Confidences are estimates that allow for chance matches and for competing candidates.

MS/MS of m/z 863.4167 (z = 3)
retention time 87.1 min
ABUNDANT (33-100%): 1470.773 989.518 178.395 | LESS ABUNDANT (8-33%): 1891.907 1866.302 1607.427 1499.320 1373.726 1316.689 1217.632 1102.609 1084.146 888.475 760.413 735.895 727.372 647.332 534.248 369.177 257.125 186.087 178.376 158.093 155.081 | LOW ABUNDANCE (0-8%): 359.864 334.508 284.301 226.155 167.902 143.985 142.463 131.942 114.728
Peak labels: PG internal (155.081); y1-NH3+ (158.093); NA internal (186.087); NAA internal (257.125); PGVD internal (369.177); y4+ (534.248); y5+ (647.332); y13-NH3++ (727.372); y13++ (735.895); y6+ (760.413); y7+ (888.475); y8+ (989.518); y9+ (1102.609); y10+ (1217.632); y11+ (1316.689); y12+ (1373.726); y13+ (1470.773)
Proposed sequence: TGDVNVEM[Oxidation]NAAPGVDLTQLLNNMR (prob. 0.90)
Modified residues: oxidation on M8 | Precursor error: -3.4 ppm | Matched intensity: 63% | From protein: Keratin, type I cytoskeletal 10 (KRT10, P13645) | Residues: 299-322 | Neutral mass: 2587.228 Da | Peptide ends: one end was not made by the enzyme

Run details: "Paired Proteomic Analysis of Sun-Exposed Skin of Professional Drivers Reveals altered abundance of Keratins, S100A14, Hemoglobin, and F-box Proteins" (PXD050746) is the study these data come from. Source organism: Homo sapiens. Proteins were proteolysed with trypsin. Tandem mass spectra were obtained on Orbitrap Fusion Lumos by means of HCD fragmentation.